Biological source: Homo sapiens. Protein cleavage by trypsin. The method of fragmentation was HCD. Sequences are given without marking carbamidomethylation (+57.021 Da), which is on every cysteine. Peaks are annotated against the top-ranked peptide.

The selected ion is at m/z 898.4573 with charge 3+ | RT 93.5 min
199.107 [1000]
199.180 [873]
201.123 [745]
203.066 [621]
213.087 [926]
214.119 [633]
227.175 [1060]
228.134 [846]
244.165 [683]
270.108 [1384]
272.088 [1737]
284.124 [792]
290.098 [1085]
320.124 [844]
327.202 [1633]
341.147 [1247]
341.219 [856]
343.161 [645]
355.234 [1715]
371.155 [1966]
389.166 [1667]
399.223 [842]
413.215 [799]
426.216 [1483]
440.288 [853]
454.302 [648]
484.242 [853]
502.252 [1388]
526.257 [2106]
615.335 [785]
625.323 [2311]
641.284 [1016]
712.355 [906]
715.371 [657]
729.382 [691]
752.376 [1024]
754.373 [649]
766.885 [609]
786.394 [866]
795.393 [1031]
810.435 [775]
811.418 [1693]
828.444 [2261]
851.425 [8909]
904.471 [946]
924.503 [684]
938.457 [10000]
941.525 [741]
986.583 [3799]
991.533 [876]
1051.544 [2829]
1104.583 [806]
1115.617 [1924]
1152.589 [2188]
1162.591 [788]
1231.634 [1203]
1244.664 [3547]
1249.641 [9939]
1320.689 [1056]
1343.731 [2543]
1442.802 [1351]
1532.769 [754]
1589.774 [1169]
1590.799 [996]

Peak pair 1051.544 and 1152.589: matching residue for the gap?
Taking the difference yields 101.045, in agreement with threonine (T), residue mass 101.048.

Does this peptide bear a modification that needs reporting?
Yes, the peptide carries deamidation on N21.

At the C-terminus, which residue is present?
That is arginine (R).

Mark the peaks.
526.257 y4+
641.284 y5+
754.373 y6+
851.425 y7+
426.216 y7++
938.457 y8+
1051.544 y9+
1152.589 y10+
1249.641 y11+
625.323 y11++
1320.689 y12+
1532.769 y14+
766.885 y14++
1589.774 y15+
795.393 y15++
203.066 b2+
290.098 b3+
389.166 b4+
502.252 b5+
615.335 b6+
729.382 b7+
828.444 b8+
941.525 b9+
1104.583 b10+
1231.634 y11-H2O+
786.394 y15-H2O++
272.088 b3-H2O+
371.155 b4-H2O+
484.242 b5-H2O+
712.355 b7-NH3+
810.435 b8-H2O+
811.418 b8-NH3+
924.503 b9-NH3+
199.107 internal-PT
199.180 internal-IL-CO
201.123 internal-IS
213.087 internal-PD
214.119 internal-NV
227.175 internal-IL
228.134 internal-LN
270.108 internal-GPD
284.124 internal-PDA
327.202 internal-LNV
341.147 internal-GPDA
341.219 internal-ILN
399.223 internal-PTIS
440.288 internal-VILN

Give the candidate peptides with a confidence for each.
SDSVILNVLYGPDAPTISPLN(deam)TSYR [very high]

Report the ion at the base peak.
m/z 938.457 is y8+: the last 8 residues (SPLNTSYR), charge 1+.

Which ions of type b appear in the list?
b2, b3, b4, b5, b6, b7, b8, b9 and b10.

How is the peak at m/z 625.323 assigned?
The ion at m/z 625.323 is y11++, corresponding to the last 11 residues (PTISPLNTSYR), charge 2+.

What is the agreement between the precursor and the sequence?
The calculated m/z equals 898.4605; accordingly, the error equals -3.5 ppm.